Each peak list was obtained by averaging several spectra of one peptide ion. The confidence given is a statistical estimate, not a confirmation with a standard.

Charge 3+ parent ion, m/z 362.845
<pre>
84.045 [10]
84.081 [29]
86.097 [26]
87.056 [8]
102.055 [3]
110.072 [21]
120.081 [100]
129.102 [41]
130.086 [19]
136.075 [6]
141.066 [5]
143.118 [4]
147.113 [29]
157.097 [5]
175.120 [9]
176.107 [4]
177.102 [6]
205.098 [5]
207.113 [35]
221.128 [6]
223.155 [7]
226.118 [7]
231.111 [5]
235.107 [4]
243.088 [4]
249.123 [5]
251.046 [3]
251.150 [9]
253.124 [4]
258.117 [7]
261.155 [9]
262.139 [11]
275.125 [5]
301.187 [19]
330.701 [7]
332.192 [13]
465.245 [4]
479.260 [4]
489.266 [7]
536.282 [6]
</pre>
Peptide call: FTNTSGFANK (0.99)
PTMs: none
Elemental formula: C48H71N13O16
Theoretical neutral mass: 1085.5142 Da
Bonds covered: 6 of 9
Protein match: Outer membrane porin F (ompF, P02931)
Location: 266-275
Identified fragments: y1 = 147.113, y2 = 261.155, y3 = 332.192, y4 = 479.260, y5 = 536.282, b2 = 249.123, y1-H2O = 129.102, y1-NH3 = 130.086, b2-H2O = 231.111, a2 = 221.128, imm. K-NH3 = 84.081, imm. N = 87.056, imm. F = 120.081

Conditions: In terms of species, the sample is from Escherichia coli. The technique used to fragment the peptides was HCD.